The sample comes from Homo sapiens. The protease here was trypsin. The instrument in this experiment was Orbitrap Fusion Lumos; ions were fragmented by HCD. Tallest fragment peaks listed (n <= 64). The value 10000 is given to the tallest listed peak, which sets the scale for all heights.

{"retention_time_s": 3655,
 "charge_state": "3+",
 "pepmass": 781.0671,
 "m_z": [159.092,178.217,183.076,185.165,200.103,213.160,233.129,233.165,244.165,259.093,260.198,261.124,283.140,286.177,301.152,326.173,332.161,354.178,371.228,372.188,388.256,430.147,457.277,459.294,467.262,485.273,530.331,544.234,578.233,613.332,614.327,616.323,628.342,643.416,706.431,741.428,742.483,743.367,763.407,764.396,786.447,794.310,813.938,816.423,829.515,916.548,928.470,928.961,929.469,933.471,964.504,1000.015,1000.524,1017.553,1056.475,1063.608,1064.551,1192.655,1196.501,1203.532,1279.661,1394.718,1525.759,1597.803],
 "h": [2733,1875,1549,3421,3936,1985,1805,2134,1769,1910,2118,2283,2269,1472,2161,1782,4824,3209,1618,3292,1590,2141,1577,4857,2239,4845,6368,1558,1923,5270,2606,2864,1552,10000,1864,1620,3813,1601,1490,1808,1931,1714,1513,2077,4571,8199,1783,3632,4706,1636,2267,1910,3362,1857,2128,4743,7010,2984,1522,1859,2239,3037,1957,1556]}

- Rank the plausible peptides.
  AQTALPYAMN(deam)SEFSSVLAAQLK
Reliability: 0.95
Could also be: -

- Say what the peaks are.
  183.08 is b2-NH3+, 185.17 is internal VL-CO, 200.10 is b2+, 213.16 is internal VL, 233.13 is internal PY-CO, 260.20 is y2+, 261.12 is internal PY, 283.14 is b3-H2O+, 286.18 is internal TAL, 301.15 is b3+, 332.16 is internal PYA, 354.18 is b4-H2O+, 371.23 is y3-NH3+, 372.19 is b4+, 388.26 is y3+, 457.28 is a5+, 459.29 is y4+, 467.26 is b5-H2O+, 485.27 is b5+, 530.33 is y5+, 578.23 is internal PYAMN(deam), 643.42 is y6+, 742.48 is y7+, 816.42 is b8+, 829.52 is y8+, 916.55 is y9+, 928.96 is y17++, 929.47 is y17++ M+1, 1063.61 is y10+, 1192.66 is y11+, 1394.72 is y13+, 1525.76 is y14+

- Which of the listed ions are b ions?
  b2, b3, b4, b5 and b8.

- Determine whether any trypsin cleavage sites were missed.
  Missed cleavages: none.

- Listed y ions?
  y2, y3, y4, y5, y6, y7, y8, y9, y10, y11, y13, y14 and y17.

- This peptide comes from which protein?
  Vesicle-associated membrane protein 7 (VAMP7, P51809), residues 94 to 115.